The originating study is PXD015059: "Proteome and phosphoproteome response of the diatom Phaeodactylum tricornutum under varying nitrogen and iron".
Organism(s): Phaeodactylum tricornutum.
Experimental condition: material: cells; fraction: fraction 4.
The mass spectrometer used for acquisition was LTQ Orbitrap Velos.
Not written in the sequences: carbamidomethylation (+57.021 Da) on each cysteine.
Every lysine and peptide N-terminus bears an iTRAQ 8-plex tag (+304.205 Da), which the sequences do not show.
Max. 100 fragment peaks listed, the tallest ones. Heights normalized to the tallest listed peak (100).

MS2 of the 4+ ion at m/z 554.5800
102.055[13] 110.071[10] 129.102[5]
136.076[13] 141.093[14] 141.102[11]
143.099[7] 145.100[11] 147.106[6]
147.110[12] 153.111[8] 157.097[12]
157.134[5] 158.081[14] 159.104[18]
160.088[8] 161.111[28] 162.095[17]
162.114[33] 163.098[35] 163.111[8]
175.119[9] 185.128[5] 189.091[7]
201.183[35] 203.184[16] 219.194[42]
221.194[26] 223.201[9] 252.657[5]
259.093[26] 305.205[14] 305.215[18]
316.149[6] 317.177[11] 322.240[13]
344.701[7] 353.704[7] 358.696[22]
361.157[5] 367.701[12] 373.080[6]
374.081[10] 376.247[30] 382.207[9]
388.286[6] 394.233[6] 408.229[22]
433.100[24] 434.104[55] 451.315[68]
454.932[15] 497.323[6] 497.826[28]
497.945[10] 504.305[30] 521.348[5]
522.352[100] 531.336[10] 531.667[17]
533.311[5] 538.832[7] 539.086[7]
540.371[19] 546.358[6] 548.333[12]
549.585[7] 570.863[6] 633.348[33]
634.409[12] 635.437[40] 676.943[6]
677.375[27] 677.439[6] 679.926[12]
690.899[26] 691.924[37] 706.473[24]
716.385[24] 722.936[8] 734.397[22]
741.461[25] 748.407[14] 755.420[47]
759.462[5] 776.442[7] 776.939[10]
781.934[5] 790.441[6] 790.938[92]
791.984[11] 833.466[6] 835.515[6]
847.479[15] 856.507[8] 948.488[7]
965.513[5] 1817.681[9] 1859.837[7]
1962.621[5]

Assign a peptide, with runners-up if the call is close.
AQETVDKEAIAK
Posterior probability: 99%

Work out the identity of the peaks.
- 102.055: imm E
- 305.215: cleaved tag
- 316.149: int TVD
- 376.247: b1
- 451.315: y1
- 504.305: b2
- 522.352: y2
- 633.348: b3
- 634.409: y6++
- 635.437: y3
- 677.375: int DKE
- 690.899: b7++
- 691.924: y7++
- 706.473: y4
- 716.385: b4-H2O
- 734.397: b4
- 741.461: y8++
- 748.407: int DKEA
- 755.420: b8++
- 776.442: int VDKE
- 781.934: b9-H2O++
- 790.938: b9++
- 791.984: y9++
- 833.466: b5
- 835.515: y5
- 847.479: b10++
- 856.507: y10++
- 948.488: b6